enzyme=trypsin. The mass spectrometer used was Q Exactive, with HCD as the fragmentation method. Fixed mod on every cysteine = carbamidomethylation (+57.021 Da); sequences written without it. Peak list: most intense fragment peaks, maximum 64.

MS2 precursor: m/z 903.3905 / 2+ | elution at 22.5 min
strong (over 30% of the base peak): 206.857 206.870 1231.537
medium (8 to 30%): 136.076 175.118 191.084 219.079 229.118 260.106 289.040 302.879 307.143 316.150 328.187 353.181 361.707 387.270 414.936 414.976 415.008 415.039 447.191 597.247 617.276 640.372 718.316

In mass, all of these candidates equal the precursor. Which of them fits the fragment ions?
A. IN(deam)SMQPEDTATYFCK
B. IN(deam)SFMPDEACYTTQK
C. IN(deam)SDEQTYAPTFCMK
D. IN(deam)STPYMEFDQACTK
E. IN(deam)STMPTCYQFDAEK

IN(deam)SMQPEDTATYFCK (A). The b and y ion matches total 7 for A, 2 for B, 2 for C, 2 for D and 2 for E.

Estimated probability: 98%
Fragment assignments:
136.076  Y immonium
229.118  b2
307.143  y2
316.150  b3
447.191  b4
617.276  y4
718.316  y5
1231.537  y10